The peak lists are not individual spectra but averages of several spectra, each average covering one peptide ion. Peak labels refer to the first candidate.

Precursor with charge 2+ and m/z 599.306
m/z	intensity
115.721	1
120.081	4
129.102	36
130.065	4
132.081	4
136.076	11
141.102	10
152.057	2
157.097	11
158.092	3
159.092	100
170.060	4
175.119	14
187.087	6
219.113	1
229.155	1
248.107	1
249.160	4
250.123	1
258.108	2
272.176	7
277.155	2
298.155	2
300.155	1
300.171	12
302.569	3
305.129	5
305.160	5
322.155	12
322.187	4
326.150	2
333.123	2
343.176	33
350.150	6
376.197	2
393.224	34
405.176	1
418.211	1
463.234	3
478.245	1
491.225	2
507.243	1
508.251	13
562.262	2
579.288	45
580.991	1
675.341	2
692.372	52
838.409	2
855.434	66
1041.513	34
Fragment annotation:
  175.119 y1
  322.187 y2
  393.224 y3
  508.251 y4
  579.288 y5
  692.372 y6
  855.434 y7
  1041.513 y8
  157.097 b1
  343.176 b2
  158.092 y1-NH3
  305.160 y2-NH3
  376.197 y3-NH3
  491.225 y4-NH3
  562.262 y5-NH3
  675.341 y6-NH3
  838.409 y7-NH3
  129.102 a1
  478.245 a3
  219.113 int(AF)
  249.160 int(YI-CO)
  258.108 int(ADA)
  277.155 int(YI)
  300.155 int(IAD)
  322.155 int(WY-CO)
  350.150 int(WY)
  405.176 int(ADAF)
  463.234 int(WYI)
  120.081 immonium F
  136.076 immonium Y
  159.092 immonium W
Call: (+43.01)-IWYIADAFR
Chance of being right: 99%
Runners-up: nothing close
Chemical formula: C58H80N14O14 | Calculated monoisotopic mass: 1196.5978 Da | Backbone bonds with an ion: 8 of 8 | Source protein: Carbamoyl phosphate synthase large chain (carB, P00968) | Residues: 436-444 | Organism: Escherichia coli

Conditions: Organism of origin: Escherichia coli. Fragmentation mode: HCD.